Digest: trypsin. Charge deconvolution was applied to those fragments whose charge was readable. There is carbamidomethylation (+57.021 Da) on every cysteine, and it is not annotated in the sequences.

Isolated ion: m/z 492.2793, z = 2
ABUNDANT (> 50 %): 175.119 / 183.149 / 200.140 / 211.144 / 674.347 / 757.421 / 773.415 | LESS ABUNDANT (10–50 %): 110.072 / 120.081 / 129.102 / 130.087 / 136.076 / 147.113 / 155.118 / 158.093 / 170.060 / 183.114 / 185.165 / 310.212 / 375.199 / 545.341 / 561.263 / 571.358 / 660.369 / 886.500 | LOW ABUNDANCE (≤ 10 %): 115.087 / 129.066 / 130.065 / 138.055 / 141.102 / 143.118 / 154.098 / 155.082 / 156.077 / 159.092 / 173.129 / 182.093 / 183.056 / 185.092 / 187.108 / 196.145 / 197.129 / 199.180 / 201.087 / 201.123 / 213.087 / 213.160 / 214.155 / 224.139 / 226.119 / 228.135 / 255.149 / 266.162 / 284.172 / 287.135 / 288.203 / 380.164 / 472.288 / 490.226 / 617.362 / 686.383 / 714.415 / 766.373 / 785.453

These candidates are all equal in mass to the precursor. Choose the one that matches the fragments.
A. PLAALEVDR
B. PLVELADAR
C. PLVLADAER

Best fit: C
How many b and y ions does each candidate match? 4 for A, 6 for B and 9 for C.

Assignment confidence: 99%
Interpreted peaks: 158.093 is y1-NH3; 175.119 is y1; 183.149 is a2; 185.165 is internal LV-CO; 201.087 is internal AE; 211.144 is b2; 213.160 is internal LV; 287.135 is y2-NH3; 310.212 is b3; 375.199 is y3; 490.226 is y4; 561.263 is y5; 674.347 is y6; 773.415 is y7; 886.500 is y8